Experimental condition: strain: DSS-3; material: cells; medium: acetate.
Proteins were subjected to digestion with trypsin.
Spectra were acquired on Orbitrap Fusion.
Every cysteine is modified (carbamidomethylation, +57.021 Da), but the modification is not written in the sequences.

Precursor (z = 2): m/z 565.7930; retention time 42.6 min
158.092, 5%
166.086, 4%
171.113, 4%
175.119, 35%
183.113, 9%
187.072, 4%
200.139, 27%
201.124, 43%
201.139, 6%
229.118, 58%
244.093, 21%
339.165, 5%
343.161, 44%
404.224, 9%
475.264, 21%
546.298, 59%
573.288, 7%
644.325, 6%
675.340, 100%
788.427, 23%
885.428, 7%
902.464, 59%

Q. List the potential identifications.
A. VENIEAAQTR
Conf.: 99%

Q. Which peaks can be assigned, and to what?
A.
158.092,y1-NH3
175.119,y1
201.124,a2
229.118,b2
244.093,internal EN
343.161,b3
404.224,y3
475.264,y4
546.298,y5
675.340,y6
788.427,y7
902.464,y8

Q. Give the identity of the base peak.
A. m/z 675.340 is y6: the last 6 residues (EAAQTR), charge 1+.

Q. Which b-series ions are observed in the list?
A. b2 and b3.

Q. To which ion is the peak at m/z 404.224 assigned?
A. Assignment for m/z 404.224: y3, i.e. the last 3 residues (QTR), charge 1+.

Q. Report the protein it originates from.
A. HAD-superfamily hydrolase, subfamily IA, variant 1 family protein (SPO3822, Q5LLU9, Ruegeria pomeroyi), residues 168 to 177.